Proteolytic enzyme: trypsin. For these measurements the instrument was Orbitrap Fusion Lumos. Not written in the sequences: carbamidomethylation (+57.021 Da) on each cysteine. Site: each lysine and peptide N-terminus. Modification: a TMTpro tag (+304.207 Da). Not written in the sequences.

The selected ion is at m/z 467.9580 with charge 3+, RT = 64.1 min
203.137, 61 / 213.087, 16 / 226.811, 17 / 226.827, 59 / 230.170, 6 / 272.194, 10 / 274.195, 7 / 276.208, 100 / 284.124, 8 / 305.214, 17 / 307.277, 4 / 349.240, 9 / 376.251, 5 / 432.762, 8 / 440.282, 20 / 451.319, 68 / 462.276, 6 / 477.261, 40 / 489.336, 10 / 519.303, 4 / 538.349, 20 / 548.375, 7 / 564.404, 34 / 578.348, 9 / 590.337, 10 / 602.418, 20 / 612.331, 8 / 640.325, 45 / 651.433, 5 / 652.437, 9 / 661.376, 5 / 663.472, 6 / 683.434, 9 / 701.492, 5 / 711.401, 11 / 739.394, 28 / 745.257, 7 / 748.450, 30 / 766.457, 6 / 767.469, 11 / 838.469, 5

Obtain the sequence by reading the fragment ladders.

In neutral form, the 3+ precursor at m/z 467.9580 has a mass of 1400.852 Da.

Beginning at water plus a proton (19.018), read the y ions from the C-terminus:
y1 451.319: +432.301 = K(+304.21)
y2 564.404: +113.085 = L/I
y3 663.472: +99.068 = V
Remaining mass between the last y ion and MH+: 738.39 = an open gap

b series | from N-terminus | start H+ (1.007):
b2 477.261: +476.254 = tentatively D + G, after taking off the terminal +304.21, order unknown
b3 640.325: +163.064 = Y
b4 739.394: +99.069 = V
b5 838.469: +99.075 = V
Subtract the last b ion from the whole peptide (MH+, less water): 545.38 = tentatively K(+304.21) + L/I, order unknown

Sequence with mass gaps: [476.254]YVVLK. Each L may be isoleucine.

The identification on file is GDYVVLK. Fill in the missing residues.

[+304.2071]-GD accounts for the 476.254 gap (calc. 476.256).
The peptide's calculated mass is 1400.852 Da.

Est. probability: 0.95
Explained peaks: y1 at 451.319, b3 at 640.325, b2 at 477.261, y2 at 564.404, b4 at 739.394, tag ion at 305.214, a4 at 711.401, a3 at 612.331, y2-NH3^2 at 274.195, y3 at 663.472, b5 at 838.469